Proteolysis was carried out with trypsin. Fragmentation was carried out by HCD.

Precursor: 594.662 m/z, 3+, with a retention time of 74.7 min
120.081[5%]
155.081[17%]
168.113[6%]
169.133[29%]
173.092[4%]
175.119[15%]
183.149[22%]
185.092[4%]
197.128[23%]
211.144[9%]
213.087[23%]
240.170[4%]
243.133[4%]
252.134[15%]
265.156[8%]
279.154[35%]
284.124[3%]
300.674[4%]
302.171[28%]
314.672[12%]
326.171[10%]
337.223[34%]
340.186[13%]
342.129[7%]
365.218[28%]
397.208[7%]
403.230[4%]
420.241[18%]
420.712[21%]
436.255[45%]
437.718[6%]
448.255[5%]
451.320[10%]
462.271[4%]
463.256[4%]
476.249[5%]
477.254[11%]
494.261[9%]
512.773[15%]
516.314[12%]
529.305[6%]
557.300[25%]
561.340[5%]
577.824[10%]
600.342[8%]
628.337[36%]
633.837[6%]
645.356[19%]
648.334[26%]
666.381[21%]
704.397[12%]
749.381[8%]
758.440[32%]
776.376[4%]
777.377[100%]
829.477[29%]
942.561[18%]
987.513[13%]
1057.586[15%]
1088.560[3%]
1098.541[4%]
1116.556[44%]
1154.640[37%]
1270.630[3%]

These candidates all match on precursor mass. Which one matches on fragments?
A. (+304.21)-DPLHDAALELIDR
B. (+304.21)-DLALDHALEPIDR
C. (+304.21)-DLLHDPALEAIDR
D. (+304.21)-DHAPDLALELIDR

Option: D; peptide: (+304.21)-DHAPDLALELIDR.

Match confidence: 99%
Labelled peaks: 175.119 = y1 | 279.154 = b2^2 | 284.124 = internal-APD | 314.672 = b3^2 | 326.171 = internal-PDL | 397.208 = internal-APDL | 403.230 = y3 | 420.241 = b1 | 420.712 = b5^2 | 477.254 = b6^2 | 512.773 = b7^2 | 516.314 = y4 | 557.300 = b2 | 577.824 = y10^2 | 600.342 = a3 | 628.337 = b3 | 633.837 = b9^2 | 645.356 = y5 | 758.440 = y6 | 829.477 = y7 | 942.561 = y8 | 1057.586 = y9 | 1154.640 = y10